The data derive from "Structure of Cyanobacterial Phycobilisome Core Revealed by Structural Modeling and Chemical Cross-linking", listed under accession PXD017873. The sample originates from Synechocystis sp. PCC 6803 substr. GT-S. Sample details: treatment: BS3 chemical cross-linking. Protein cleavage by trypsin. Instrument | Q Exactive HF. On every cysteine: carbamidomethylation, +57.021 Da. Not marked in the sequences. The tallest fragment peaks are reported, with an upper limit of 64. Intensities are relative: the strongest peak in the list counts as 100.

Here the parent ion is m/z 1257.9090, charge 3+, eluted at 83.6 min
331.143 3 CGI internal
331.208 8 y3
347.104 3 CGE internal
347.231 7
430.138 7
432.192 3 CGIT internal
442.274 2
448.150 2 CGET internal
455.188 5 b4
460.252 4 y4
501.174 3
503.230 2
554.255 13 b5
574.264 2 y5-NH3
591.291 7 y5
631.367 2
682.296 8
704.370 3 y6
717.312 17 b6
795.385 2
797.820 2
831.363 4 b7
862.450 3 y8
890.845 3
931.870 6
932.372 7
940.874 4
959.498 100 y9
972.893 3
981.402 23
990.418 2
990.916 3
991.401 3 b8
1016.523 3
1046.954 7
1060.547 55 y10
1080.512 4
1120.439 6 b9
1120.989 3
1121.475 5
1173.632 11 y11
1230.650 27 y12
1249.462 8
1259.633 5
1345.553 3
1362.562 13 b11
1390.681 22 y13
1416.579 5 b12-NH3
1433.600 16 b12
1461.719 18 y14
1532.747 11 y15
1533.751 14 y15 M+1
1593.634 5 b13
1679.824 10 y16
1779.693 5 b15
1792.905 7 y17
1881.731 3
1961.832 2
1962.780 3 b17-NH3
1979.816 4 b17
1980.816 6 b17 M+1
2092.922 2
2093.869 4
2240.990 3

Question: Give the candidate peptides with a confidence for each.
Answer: NPDQVYNCEELACGETVLFAACGITPGTLMEGVR (prob. 0.98)

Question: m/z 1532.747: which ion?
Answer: It is y15 at m/z 1532.747: the last 15 residues (AACGITPGTLMEGVR), charge 1+.